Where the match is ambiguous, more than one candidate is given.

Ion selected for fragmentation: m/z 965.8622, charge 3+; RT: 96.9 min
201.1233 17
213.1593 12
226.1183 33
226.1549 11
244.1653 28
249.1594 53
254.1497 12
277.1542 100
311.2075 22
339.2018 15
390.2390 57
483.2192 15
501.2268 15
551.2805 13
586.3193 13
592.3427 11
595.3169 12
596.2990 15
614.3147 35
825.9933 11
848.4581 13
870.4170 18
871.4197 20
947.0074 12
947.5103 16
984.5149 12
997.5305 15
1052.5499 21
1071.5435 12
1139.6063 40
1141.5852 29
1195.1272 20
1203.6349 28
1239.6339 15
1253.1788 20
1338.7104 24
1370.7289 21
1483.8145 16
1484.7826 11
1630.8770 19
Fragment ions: b(2) (277.1542), b(3) (390.2390), a(2) (249.1594), y(21)++ (1139.6063), y(11) (1141.5852), y(22)++ (1203.6349), y(2) (244.1653), y(13) (1370.7289), y(23)++ (1253.1788), y(22)-NH3++ (1195.1272), y(15) (1630.8770), y(14) (1483.8145), y(17)++ M+1 (947.5103), y(5) (551.2805), y(17)++ (947.0074), internal LV (213.1593), y(2)-H2O (226.1549)
Interpretation: LYLVQGTQVYVFLTKGGYTLVSGYPK via the M+1 peak (0.90)
Formula: C139H212N30O37
Bonds covered: 11 of 25
Protein: Hemopexin (HPX, P02790)
Residues: 318-343
Order not shown by the fragments: L1-Y2, G6-V9, Y10-V11, T14-K15, G16-V21, S22-Y24, P25-K26

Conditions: The sample was obtained from Homo sapiens. Conditions of this sample: material: lung tissue; clinical group: lung adenocarcinoma tumor; method: nanoLC-MS/MS, Q Exactive Plus, data-dependent, label-free. Proteolysis was carried out with trypsin. How were the ions fragmented? By HCD.